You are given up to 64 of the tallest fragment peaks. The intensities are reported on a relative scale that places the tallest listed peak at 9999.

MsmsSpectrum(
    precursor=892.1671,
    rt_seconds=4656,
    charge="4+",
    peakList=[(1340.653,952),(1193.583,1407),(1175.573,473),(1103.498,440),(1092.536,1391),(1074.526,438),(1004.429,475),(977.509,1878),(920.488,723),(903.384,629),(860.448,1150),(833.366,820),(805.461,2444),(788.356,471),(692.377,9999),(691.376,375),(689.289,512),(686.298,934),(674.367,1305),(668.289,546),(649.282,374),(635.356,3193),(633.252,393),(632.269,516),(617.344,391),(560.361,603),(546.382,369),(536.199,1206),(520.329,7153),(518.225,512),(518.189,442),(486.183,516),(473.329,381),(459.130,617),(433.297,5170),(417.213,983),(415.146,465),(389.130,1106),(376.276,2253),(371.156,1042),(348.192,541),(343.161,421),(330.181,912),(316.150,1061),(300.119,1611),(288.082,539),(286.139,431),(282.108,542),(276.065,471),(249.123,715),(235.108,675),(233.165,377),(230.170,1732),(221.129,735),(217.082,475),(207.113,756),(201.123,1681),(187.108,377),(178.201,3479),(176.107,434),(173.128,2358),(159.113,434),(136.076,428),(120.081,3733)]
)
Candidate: SLDPSDAFNGVDC(cam)NSLSFLSVFTDGDLGDSGK(tmt)
Posterior probability: 0.99
Modifications: carbamidomethylation on C13 and a TMT 6/10/11-plex tag on K32
Calculated mass: 3564.6405 Da
Precursor mass error: -0.3 ppm
Bond coverage: 17 of 31
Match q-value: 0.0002
Source protein: Clustered mitochondria protein homolog (Cluh, Q5SW19)
Residues: 141-172
Organism: Mus musculus
Identified fragments:
- 692.377: y5
- 520.329: y3
- 433.297: y2
- 120.081: imm(F)
- 635.356: y4
- 805.461: y6
- 173.128: a2
- 376.276: y1
- 977.509: y8
- 230.170: intact tag
- 201.123: b2
- 300.119: DPS internal
- 1193.583: y10
- 1092.536: y9
- 674.367: y5-18
- 389.130: TDGD internal
- 316.150: b3
- 371.156: PSDA internal
- 1340.653: y11
- 686.298: b7
- 330.181: LSF-18 internal
- 833.366: b8
- 207.113: SF-28 internal
- 221.129: FT-28 internal
- 920.488: y7
- 249.123: FT internal
- 235.108: SF internal
- 668.289: b7-18
- 282.108: DPS-18 internal
- 348.192: LSF internal
- 288.082: DGD internal
- 632.269: PSDAFN internal
- 518.225: PSDAF internal
- 1004.429: b10
- 217.082: TD internal
- 1175.573: y10-18
- 276.065: DC(cam) internal
- 415.146: DPSD internal
- 1103.498: b11
- 1074.526: y9-18
- 159.113: SV-28 internal
- 286.139: GDL internal
- 343.161: GDLG internal
- 617.344: y4-18
- 187.108: SV internal

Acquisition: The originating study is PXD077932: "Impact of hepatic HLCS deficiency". organism=Mus musculus. Peptides were generated by digestion with trypsin. The fragmentation method was HCD, and the measurements were made on Orbitrap Fusion Lumos.